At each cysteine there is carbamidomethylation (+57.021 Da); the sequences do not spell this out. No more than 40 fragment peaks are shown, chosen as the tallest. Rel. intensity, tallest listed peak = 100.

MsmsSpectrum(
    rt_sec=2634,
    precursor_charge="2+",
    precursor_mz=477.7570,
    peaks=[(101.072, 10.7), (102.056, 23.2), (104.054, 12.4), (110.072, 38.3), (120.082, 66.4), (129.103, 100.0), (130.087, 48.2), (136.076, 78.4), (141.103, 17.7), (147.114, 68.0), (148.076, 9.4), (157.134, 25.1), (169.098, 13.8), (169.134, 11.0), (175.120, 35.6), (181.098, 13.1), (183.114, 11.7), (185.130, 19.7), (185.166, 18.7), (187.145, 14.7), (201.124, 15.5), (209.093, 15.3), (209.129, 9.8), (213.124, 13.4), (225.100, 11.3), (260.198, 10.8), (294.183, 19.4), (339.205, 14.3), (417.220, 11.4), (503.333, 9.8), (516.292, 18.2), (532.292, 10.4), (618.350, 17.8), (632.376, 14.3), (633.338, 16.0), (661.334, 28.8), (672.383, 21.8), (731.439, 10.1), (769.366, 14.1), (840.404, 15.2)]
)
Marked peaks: y1 at 147.114 | y2 at 294.183 | b4 at 532.292 | b5 at 661.334 | y1-H2O at 129.103 | y1-NH3 at 130.087 | a5 at 633.338 | imm(E) at 102.056 | imm(F) at 120.082
Interpretation: FLRDEFK (95%)
Modified residues: none | Calculated monoisotopic mass: 953.4971 Da | Error: +2.5 ppm | Share of listed intensity explained: 41% | Organism: Candida albicans | Order taken from the database: F1-D4

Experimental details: The biological material was derived from Candida albicans. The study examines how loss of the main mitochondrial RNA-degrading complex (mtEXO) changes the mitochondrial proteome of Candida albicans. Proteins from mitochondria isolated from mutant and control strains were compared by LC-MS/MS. Digest: trypsin. MS instrument: LTQ Orbitrap Elite | fragmentation: HCD.